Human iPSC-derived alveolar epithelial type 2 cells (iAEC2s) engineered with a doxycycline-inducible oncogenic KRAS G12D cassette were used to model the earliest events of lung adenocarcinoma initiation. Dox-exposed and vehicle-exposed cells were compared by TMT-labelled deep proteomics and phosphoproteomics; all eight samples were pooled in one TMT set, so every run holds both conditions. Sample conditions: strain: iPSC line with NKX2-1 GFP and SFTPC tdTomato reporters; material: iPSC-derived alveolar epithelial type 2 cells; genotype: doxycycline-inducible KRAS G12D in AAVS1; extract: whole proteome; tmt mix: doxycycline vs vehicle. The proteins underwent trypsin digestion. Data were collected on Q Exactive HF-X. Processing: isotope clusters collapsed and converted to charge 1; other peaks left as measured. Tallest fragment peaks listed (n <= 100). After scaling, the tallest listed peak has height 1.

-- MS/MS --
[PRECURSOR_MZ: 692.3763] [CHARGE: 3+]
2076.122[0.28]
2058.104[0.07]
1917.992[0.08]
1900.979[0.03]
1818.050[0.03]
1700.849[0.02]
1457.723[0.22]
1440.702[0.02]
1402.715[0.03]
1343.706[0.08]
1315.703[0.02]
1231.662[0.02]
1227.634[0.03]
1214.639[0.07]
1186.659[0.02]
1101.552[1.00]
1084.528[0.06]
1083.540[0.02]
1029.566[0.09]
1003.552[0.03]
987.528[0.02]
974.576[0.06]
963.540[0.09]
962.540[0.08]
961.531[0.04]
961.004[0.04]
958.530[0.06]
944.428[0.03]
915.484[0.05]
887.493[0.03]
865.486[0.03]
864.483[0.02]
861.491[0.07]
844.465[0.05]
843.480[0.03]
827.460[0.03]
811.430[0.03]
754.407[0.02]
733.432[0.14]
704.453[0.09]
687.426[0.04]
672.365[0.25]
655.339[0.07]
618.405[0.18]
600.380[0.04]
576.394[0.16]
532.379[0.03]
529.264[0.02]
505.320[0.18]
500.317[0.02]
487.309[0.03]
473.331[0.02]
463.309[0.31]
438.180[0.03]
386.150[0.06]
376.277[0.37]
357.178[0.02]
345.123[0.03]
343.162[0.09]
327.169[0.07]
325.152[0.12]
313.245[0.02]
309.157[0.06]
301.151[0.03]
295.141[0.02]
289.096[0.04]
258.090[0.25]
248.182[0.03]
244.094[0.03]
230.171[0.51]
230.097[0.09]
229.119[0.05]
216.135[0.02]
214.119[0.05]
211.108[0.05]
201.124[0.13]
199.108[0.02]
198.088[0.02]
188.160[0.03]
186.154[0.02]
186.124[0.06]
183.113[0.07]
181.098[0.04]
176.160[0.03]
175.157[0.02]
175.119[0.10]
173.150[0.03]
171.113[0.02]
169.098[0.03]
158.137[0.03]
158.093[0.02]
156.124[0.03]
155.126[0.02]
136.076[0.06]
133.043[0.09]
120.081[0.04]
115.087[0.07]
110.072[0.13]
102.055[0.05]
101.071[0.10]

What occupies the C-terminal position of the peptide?
The residue is lysine (K).

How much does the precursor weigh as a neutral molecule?
Neutral mass = 3 × (m/z − 1.00728) = 2074.107 Da.

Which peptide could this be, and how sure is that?
(tmt)-GGRGDVGSADIQDLEK(tmt), probability 99%

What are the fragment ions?
* 1101.552 = b10
* 230.171 = cleaved tag
* 376.277 = y1
* 672.365 = b5
* 1457.723 = b13
* 618.405 = y3
* 505.320 = y2
* 733.432 = y4
* 101.071 = Q immonium
* 1214.639 = b11
* 861.491 = y5
* 655.339 = b5-NH3
* 1084.528 = b10-NH3
* 974.576 = y6
* 102.055 = E immonium
* 915.484 = b8
* 844.465 = y5-NH3
* 843.480 = y5-H2O
* 487.309 = y2-H2O
* 811.430 = b7-NH3
* 887.493 = a8
* 754.407 = b6-NH3
* 1083.540 = b10-H2O
* 500.317 = b3
* 357.178 = int(DIQ)
* 1440.702 = b13-NH3